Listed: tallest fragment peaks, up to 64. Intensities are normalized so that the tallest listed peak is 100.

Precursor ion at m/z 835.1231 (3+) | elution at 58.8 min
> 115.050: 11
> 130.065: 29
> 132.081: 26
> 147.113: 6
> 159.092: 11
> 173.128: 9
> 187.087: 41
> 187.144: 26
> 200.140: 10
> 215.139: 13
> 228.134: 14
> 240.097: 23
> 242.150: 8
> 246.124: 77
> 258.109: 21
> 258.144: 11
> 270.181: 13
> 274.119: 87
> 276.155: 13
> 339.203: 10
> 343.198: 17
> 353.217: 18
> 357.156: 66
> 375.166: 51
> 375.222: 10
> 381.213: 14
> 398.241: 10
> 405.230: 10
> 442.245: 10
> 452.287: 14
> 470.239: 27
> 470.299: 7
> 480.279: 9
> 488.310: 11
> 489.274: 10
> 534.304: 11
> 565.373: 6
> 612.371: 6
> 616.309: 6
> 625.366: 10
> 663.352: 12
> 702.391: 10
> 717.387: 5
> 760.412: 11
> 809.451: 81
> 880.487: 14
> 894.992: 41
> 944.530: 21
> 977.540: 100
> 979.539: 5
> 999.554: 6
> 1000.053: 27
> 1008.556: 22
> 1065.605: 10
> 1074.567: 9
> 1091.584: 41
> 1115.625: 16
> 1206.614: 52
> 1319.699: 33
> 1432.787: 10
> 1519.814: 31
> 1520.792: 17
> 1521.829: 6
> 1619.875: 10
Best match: SWTIQVGLVSLLDNPAPSHLVEK (prob. 99%)
Mods: none
Molecular formula: C114H183N29O34
Share of listed intensity explained: 77%
Backbone bonds with an ion: 18 of 22
Protein: Transmembrane protease serine 3 (TMPRSS3, P57727)
Position in protein: 267-289
Taxon: Homo sapiens
Residues the ladder does not order: S1-W2, G7-V9, P17-S18
Marked peaks: {"147.113": "y1", "276.155": "y2", "375.222": "y3", "488.310": "y4", "625.366": "y5", "809.451": "y7", "405.230": "y7²⁺", "880.487": "y8", "977.540": "y9", "489.274": "y9²⁺", "1091.584": "y10", "1206.614": "y11", "1319.699": "y12", "1432.787": "y13", "1519.814": "y14", "760.412": "y14²⁺", "894.992": "y17²⁺", "944.530": "y18²⁺", "1008.556": "y19²⁺", "1115.625": "y21²⁺", "274.119": "b2", "375.166": "b3", "616.309": "b5", "258.144": "y2-H2O", "470.299": "y4-H2O", "1074.567": "y10-NH3", "999.554": "y19-H2O²⁺", "1000.053": "y19-NH3²⁺", "357.156": "b3-H2O", "470.239": "b4-H2O", "246.124": "a2", "187.144": "int(TI-CO)", "200.140": "int(QV-CO)", "215.139": "int(TI)", "228.134": "int(QV)", "242.150": "int(IQ)", "270.181": "int(VGL)", "343.198": "int(TIQ)", "398.241": "int(IQVG)", "534.304": "int(PSHLV)", "159.092": "immonium W"}

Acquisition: Origin (species): Homo sapiens. The protease here was trypsin. The method of fragmentation was HCD.